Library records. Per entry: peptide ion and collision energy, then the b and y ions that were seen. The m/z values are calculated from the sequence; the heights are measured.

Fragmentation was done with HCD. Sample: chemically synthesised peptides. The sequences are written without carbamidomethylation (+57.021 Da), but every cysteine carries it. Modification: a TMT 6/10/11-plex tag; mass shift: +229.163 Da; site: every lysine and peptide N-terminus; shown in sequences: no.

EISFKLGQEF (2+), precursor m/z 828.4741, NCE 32
166.086 30 y1
359.213 450 b1
423.187 10 y3
472.297 250 b2
532.331 400 b5^2
559.329 200 b3
588.873 390 b6^2
593.293 10 y5
617.384 250 b7^2
681.413 659 b8^2
706.397 100 b4
745.935 999 b9^2
950.551 190 y6
1063.655 80 b5
1097.619 150 y7
1176.739 50 b6
1184.651 370 y8
1233.761 40 b7
1297.735 280 y9
1361.819 10 b8

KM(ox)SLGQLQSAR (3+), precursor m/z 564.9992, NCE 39
175.119 999 y1
246.156 128 y2
294.218 282 b1^2
333.188 154 y3
367.735 77 b2^2
411.251 128 b3^2
461.247 205 y4
467.793 128 b4^2
496.304 102 b5^2
560.333 948 b6^2
574.331 205 y5
587.428 26 b1
616.875 230 b7^2
680.905 128 b8^2
702.389 102 y6
724.421 51 b9^2
759.411 461 y7
759.939 51 b10^2
872.495 282 y8
959.527 179 y9

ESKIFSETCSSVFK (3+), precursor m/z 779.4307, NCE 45
359.213 350 b1
376.276 999 y1
402.255 290 b3^2
446.245 180 b2
458.797 220 b4^2
523.344 729 y2
532.331 250 b5^2
575.847 180 b6^2
622.413 200 y3
640.369 320 b7^2
690.892 140 b8^2
709.445 180 y4
770.908 90 b9^2
796.477 180 y5
803.503 190 b3
857.940 30 b11^2
916.587 120 b4
956.507 110 y6
1057.555 90 y7
1063.655 80 b5
1150.687 40 b6
1273.630 40 y9
1279.730 50 b7

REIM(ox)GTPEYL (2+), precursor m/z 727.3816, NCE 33
132.102 80 y1
295.165 579 y2
386.271 60 b1
416.731 30 b5^2
424.208 20 y3
467.255 240 b6^2
515.314 60 b2
515.781 40 b7^2
521.261 460 y4
580.303 999 b8^2
622.308 20 y5
628.398 50 b3
661.834 390 b9^2
775.433 30 b4
832.455 20 b5
933.503 150 b6
1159.598 110 b8
1322.661 10 b9

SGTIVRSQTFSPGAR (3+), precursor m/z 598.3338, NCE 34
175.119 929 y1
317.202 120 b1
400.230 340 y4
422.266 539 b6^2
465.782 120 b7^2
475.271 330 b3
487.262 260 y5
529.811 110 b8^2
580.335 320 b9^2
588.355 969 b4
634.331 300 y6
653.869 320 b10^2
687.424 270 b5
697.385 999 b11^2
735.378 350 y7
738.900 160 y14^2
774.423 789 b13^2
809.941 749 b14^2
863.437 140 y8
950.469 300 y9

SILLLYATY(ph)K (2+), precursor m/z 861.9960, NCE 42
317.202 819 b1
376.276 999 y1
430.286 899 b2
543.370 989 b3
619.305 170 y2
656.454 759 b4
720.353 160 y3
769.539 350 b5
791.390 180 y4
932.602 110 b6
954.453 180 y5
1003.639 70 b7
1067.538 120 y6
1180.622 50 y7

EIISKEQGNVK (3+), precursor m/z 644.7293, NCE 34
359.213 999 b1
376.276 799 y1
472.297 799 b2
515.339 400 b5^2
579.860 599 b6^2
585.381 400 b3
589.387 200 y3
630.887 200 y7^2
646.409 599 y4
672.413 400 b4
674.403 799 y8^2
729.422 599 b9^2
730.945 799 y9^2
774.467 400 y5
778.956 400 b10^2
787.488 999 y10^2
903.510 400 y6

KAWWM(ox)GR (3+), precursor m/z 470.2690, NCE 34
175.119 450 y1
232.140 200 y2
294.218 440 b1^2
329.736 460 b2^2
379.176 40 y3
422.776 999 b3^2
515.816 729 b4^2
565.255 70 y4
589.333 180 b5^2
617.844 160 b6^2
658.465 30 b2
751.334 40 y5
822.372 50 y6
844.545 50 b3

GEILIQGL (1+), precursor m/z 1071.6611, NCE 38
132.102 10 y1
287.192 80 b1
317.182 10 y3
416.234 999 b2
529.318 949 b3
642.402 909 b4
755.486 190 b5
883.545 60 b6
940.567 10 b7

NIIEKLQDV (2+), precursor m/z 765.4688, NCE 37
344.213 539 b1
457.297 420 b2
528.845 330 b5^2
570.381 300 b3
585.387 320 b6^2
649.416 380 b7^2
699.424 260 b4
706.929 999 b8^2
831.514 150 y5
960.556 180 y6
1073.640 230 y7
1186.724 90 y8